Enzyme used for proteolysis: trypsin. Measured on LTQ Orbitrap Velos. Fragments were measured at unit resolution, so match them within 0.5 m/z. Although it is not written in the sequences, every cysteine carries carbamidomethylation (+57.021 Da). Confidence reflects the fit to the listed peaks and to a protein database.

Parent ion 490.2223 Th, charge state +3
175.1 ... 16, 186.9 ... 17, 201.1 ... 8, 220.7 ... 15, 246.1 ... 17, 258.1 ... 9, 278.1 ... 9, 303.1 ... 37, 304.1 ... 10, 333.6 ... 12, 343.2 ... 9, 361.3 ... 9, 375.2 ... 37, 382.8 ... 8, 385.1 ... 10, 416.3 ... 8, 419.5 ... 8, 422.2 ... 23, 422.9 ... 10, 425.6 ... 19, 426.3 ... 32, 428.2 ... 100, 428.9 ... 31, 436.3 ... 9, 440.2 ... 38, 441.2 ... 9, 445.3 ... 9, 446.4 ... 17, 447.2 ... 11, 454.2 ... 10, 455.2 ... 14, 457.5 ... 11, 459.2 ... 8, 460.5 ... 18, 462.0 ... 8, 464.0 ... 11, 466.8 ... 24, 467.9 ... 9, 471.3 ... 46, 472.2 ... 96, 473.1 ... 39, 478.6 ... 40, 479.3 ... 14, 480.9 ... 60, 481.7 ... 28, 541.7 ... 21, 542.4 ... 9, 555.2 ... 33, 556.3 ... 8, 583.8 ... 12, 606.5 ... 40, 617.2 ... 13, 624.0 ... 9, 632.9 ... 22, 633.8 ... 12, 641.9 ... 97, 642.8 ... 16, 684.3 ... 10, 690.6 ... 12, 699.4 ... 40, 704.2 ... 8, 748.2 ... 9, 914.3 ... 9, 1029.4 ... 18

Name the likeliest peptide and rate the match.
ADAERQNEDHQR
Reliability: 99%

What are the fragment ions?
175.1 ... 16 y1, 186.9 ... 17 b2, 201.1 ... 8 n/a, 220.7 ... 15 y3^2+, 246.1 ... 17 n/a, 258.1 ... 9 b3, 278.1 ... 9 y4^2+, 303.1 ... 37 y2, 304.1 ... 10 n/a, 333.6 ... 12 n/a, 343.2 ... 9 n/a, 361.3 ... 9 n/a, 375.2 ... 37 n/a, 382.8 ... 8 n/a, 385.1 ... 10 n/a, 416.3 ... 8 n/a, 419.5 ... 8 n/a, 422.2 ... 23 n/a, 422.9 ... 10 n/a, 425.6 ... 19 n/a, 426.3 ... 32 n/a, 428.2 ... 100 y10^3+, 428.9 ... 31 n/a, 436.3 ... 9 n/a, 440.2 ... 38 y3, 441.2 ... 9 y3 M+1, 445.3 ... 9 n/a, 446.4 ... 17 n/a, 447.2 ... 11 n/a, 454.2 ... 10 n/a, 455.2 ... 14 n/a, 457.5 ... 11 b8^2+, 459.2 ... 8 n/a, 460.5 ... 18 n/a, 462.0 ... 8 n/a, 464.0 ... 11 y7^2+, 466.8 ... 24 y11^3+, 467.9 ... 9 n/a, 471.3 ... 46 n/a, 472.2 ... 96 n/a, 473.1 ... 39 n/a, 478.6 ... 40 n/a, 479.3 ... 14 n/a, 480.9 ... 60 n/a, 481.7 ... 28 n/a, 541.7 ... 21 y8^2+, 542.4 ... 9 n/a, 555.2 ... 33 y4, 556.3 ... 8 y4 M+1, 583.8 ... 12 b10^2+, 606.5 ... 40 y9^2+, 617.2 ... 13 n/a, 624.0 ... 9 n/a, 632.9 ... 22 n/a, 633.8 ... 12 n/a, 641.9 ... 97 y10^2+, 642.8 ... 16 n/a, 684.3 ... 10 y5, 690.6 ... 12 n/a, 699.4 ... 40 y11^2+, 704.2 ... 8 n/a, 748.2 ... 9 n/a, 914.3 ... 9 b8, 1029.4 ... 18 b9

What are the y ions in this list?
y1, y2, y3, y4, y5, y7, y8, y9, y10 and y11.

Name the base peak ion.
The peak at m/z 428.2 is y10^3+: the last 10 residues (AERQNEDHQR), charge 3+.

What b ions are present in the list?
b2, b3, b8, b9 and b10.